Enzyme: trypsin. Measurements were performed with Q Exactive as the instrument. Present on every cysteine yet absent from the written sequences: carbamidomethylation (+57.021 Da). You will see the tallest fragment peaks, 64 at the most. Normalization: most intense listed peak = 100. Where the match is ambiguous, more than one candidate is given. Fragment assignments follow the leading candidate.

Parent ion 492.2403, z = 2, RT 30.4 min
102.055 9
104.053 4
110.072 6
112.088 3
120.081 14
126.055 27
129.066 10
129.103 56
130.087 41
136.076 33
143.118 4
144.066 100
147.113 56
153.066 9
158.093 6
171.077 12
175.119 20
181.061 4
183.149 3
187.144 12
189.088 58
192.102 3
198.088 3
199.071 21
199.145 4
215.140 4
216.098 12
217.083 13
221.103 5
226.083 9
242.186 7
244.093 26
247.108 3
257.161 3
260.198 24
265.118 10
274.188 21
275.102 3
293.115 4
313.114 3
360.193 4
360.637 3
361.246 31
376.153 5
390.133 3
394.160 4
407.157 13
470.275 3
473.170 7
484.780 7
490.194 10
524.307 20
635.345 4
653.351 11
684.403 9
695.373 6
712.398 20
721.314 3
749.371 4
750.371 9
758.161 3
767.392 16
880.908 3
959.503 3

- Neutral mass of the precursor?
  (m/z − 1.00728) × 2 = 982.466 Da.

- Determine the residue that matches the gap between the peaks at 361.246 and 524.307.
  The interval measures 163.061 and matches tyrosine (Y), residue mass 163.063.

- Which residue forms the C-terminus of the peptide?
  Lysine, written K.

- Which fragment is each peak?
  147.113 = y1 +K; 260.198 = y2 +L; 361.246 = y3 +T; 524.307 = y4 +Y; 653.351 = y5 +E; 767.392 = y6 +N; 217.083 = b2 +DT; 129.103 = y1-H2O; 130.087 = y1-NH3; 242.186 = y2-H2O; 635.345 = y5-H2O; 750.371 = y6-NH3; 199.071 = b2-H2O; 313.114 = b3-H2O; 189.088 = a2; 376.153 = internal EYT-H2O; 394.160 = internal EYT; 407.157 = internal NEY; 102.055 = imm. E; 136.076 = imm. Y

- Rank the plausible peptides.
  1) DTNEYTLK	99%

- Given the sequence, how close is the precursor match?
  With a calculated m/z of 492.2376, the error comes to +5.4 ppm.

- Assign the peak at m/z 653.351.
  The ion observed at m/z 653.351 is y5. It represents the last 5 residues (EYTLK), charge 1+.

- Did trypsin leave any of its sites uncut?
  Missed cleavages: none.

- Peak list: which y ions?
  y1, y2, y3, y4, y5 and y6.